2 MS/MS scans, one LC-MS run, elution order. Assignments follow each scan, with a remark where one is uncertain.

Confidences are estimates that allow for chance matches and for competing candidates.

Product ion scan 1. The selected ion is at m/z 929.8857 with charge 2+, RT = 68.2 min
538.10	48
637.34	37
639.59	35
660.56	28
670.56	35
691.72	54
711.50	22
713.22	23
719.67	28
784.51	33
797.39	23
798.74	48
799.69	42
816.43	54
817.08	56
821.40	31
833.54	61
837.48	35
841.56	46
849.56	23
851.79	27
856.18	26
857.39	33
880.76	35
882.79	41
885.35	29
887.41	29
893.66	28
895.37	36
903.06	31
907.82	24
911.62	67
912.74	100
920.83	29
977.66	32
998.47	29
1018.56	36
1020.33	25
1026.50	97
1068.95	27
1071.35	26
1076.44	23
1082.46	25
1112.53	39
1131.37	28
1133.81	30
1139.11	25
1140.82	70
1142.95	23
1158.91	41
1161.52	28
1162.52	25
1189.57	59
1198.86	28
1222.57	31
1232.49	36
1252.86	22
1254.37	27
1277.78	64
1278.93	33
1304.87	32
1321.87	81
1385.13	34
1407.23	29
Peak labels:
538.10,y4
637.34,y5
670.56,b6
784.51,y6
833.54,b7
841.56,y7
920.83,p-H2O(2+)
1018.56,b9
1026.50,y9
1189.57,y10
1222.57,b11
1304.87,y11
1321.87,b12
Sequences that fit: {"APEAWDYGQGFVNEEM[+15.9949]": 0.60, "something else": 0.40}

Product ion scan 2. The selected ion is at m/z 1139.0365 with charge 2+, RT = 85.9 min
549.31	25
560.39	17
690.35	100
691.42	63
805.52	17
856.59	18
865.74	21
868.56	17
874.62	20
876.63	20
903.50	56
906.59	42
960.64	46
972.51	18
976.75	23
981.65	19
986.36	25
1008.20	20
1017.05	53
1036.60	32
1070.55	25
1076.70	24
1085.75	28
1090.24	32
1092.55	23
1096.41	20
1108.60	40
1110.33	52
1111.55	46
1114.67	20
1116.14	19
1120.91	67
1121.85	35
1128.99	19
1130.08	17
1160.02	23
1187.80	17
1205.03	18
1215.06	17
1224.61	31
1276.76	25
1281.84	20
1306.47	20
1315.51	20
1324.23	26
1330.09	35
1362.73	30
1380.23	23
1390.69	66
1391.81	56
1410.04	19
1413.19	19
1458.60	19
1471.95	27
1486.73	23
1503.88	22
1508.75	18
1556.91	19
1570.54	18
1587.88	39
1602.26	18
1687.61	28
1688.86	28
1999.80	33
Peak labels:
690.35,y6
805.52,y7
874.62,y15(2+)
906.59,y8
960.64,y17(2+)
1008.20,y18-H2O(2+)
1017.05,y18(2+)
1224.61,b11-H2O
1276.76,y11
1390.69,y12
1391.81,y12 13C
1486.73,y13-NH3
1503.88,y13
1587.88,b14
1999.80,b18
Sequences that fit: {"EDLN[+0.9840]GPFLNQLETDPSLDMK": 0.50, "EDLNGPFLN[+0.9840]QLETDPSLDMK": 0.35}

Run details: Sample origin: Homo sapiens. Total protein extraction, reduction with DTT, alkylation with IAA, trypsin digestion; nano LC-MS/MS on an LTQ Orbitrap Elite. Experimental condition: strain: HUVEC; material: cells. Digested with trypsin. Which instrument and fragmentation? LTQ Orbitrap Elite and CID. Expect fragment mass errors of up to 0.5 m/z.